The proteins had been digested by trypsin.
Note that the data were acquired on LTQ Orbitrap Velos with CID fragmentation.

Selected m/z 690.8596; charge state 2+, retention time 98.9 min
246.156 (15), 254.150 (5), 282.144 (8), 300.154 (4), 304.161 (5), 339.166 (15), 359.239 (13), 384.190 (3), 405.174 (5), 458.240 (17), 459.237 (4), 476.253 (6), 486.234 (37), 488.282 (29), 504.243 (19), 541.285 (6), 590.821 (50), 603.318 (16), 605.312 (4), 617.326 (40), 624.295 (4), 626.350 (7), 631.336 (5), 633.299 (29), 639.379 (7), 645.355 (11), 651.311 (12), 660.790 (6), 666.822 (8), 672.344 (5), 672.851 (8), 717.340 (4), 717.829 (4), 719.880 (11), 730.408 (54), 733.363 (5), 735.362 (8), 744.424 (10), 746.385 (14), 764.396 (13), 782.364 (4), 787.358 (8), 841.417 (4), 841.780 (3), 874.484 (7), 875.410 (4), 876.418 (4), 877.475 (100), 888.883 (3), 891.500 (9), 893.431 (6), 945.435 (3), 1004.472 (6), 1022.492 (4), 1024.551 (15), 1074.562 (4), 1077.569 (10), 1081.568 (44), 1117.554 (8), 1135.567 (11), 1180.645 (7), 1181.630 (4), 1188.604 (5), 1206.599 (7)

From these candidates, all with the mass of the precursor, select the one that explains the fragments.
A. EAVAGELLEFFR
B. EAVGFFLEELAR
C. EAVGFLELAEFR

B
How many b and y ions match? 7 for A, 19 for B and 13 for C.

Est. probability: 0.99
Explained peaks: 877.475 = y7; 730.408 = y6; 590.821 = y10^2+; 1081.568 = y9; 617.326 = y5; 486.234 = b5-H2O; 633.299 = b6-H2O; 488.282 = y4; 504.243 = b5; 246.156 = y2; 339.166 = b4-H2O; 1024.551 = y8; 746.385 = b7-H2O; 764.396 = b7; 359.239 = y3; 651.311 = b6; 1135.567 = b10; 282.144 = b3-H2O; 1117.554 = b10-H2O; 1180.645 = y10; 1206.599 = b11; 476.253 = a5; 541.285 = y9^2+; 893.431 = b8; 1004.472 = b9-H2O; 1188.604 = b11-H2O; 300.154 = b3; 1022.492 = b9